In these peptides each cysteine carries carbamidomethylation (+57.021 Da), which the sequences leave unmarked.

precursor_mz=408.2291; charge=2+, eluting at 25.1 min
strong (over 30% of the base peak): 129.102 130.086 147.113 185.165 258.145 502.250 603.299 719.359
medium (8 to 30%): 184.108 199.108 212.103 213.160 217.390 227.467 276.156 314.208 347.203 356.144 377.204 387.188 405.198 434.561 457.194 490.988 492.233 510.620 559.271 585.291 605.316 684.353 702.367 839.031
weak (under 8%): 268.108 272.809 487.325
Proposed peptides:
- IVTPEEK (confidence 99%)
Modifications: none
Explained intensity: 74%
Bond coverage: 6 of 6
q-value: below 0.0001
Species: Trichoplusia ni
Measured neutral mass: 814.444 Da
Order not fixed by the main ion series: none
Labelled peaks: 147.11 = y1 +K | 276.16 = y2 +E | 405.20 = y3 +E | 502.25 = y4 +P | 603.30 = y5 +T | 702.37 = y6 +V | 213.16 = b2 +IV | 314.21 = b3 +T | 129.10 = y1-H2O | 130.09 = y1-NH3 | 258.15 = y2-H2O | 387.19 = y3-H2O | 585.29 = y5-H2O | 684.35 = y6-H2O | 185.17 = a2 | 199.11 = internal-TP | 356.14 = internal-PEE | 457.19 = internal-TPEE

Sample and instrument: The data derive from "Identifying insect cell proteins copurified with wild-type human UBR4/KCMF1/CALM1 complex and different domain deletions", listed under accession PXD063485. Sample species: Trichoplusia ni. Conditions of this sample: strain: High Five cells; material: purified recombinant human UBR4/KCMF1/CALM1 complex with copurified insect proteins; extract: HisTrap affinity and size-exclusion purification. Cleaved with trypsin. The measurements used Orbitrap Exploris 480 as the mass spectrometer and HCD for fragmentation.